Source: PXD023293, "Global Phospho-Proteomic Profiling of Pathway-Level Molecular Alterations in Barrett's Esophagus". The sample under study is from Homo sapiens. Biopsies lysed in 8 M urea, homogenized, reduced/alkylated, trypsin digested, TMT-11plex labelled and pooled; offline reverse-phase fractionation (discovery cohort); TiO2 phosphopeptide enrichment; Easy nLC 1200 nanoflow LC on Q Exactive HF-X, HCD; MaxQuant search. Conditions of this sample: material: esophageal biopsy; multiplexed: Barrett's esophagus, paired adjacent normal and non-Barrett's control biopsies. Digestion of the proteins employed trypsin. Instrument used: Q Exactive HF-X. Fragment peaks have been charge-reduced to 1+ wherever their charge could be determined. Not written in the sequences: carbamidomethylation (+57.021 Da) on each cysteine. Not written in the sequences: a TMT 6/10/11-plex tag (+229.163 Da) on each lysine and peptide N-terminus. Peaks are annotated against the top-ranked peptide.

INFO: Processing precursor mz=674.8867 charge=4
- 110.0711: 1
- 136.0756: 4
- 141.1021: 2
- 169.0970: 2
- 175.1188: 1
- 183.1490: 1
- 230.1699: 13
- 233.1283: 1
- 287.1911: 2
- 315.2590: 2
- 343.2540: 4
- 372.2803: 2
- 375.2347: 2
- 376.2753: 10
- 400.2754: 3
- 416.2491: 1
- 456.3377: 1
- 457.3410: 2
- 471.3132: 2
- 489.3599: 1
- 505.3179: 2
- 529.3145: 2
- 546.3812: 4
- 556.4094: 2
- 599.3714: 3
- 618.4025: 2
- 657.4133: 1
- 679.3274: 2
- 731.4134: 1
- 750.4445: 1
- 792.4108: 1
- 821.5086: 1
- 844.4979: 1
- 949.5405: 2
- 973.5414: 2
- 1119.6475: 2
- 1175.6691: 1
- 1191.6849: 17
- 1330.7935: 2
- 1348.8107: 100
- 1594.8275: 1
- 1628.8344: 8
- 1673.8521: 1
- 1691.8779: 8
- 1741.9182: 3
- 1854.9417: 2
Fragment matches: 376.2753 y(1)+ +K | 489.3599 y(2)+ +I | 546.3812 y(3)+ +G | 679.3274 b(4)+ | 792.4108 b(5)+ +I | 1628.8344 b(10)+ | 1741.9182 b(11)+ +L | 657.4133 y(4)-NH3+ | 136.0756 immonium Y | 230.1699 intact tag
Rank 1: STCTINYSKDLPLAQGIK
Reliability: highly likely
Error: -0.4 ppm | Explained intensity: 20% | Backbone bonds with an ion: 7 of 17 | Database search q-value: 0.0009 | Precursor neutral mass: 2695.518 Da